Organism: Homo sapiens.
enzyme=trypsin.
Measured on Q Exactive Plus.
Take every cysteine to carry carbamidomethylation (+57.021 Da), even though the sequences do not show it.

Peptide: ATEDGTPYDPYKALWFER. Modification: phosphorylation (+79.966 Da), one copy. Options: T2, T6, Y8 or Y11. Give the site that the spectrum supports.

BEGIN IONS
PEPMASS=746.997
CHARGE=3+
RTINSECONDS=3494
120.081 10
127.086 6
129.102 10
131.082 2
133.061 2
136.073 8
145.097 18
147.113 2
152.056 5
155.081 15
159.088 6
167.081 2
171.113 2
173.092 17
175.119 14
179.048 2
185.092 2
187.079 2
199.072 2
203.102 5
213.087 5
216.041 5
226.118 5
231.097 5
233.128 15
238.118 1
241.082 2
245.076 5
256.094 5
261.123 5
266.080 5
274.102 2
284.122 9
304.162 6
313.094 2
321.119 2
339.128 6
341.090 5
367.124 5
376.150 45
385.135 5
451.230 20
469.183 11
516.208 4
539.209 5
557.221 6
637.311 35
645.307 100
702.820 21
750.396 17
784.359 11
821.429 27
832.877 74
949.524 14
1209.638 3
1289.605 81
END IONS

Ion evidence (y9 2+ at 645.307, y10 2+ at 702.820 and y9 at 1289.605) fits Y11, not Y8. Evidence: y9 2+ at 645.307, y12 2+ at 832.877 and y9 at 1289.605. Fits Y11. Does not fit T6. Evidence: y9 2+ at 645.307, y12 2+ at 832.877 and y9 at 1289.605. Fits Y11. Does not fit T2. The location is Y11: ATEDGTPYDPY[Phospho]KALWFER.

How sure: confident, 99%
Ion assignments:
- imm F, 120.081
- a2, 145.097
- b2-H2O, 155.081
- b2, 173.092
- y1, 175.119
- internal-DP-CO, 185.092
- internal-TE-CO, 203.102
- internal-DP, 213.087
- imm Y(ph), 216.041
- y3 2+, 226.118
- internal-TE, 231.097
- internal-PY-CO, 233.128
- internal-ED, 245.076
- internal-DGT-H2O, 256.094
- internal-PY, 261.123
- internal-DGT, 274.102
- b3-H2O, 284.122
- y2, 304.162
- internal-PY[Phospho]-CO, 313.094
- internal-PY[Phospho], 341.090
- internal-PYD, 376.150
- y3, 451.230
- internal-PY[Phospho]K, 469.183
- b6-H2O, 557.221
- y4, 637.311
- y9 2+, 645.307
- y10 2+, 702.820
- y5, 750.396
- y11 2+, 784.359
- y6, 821.429
- y12 2+, 832.877
- y7, 949.524
- y9, 1289.605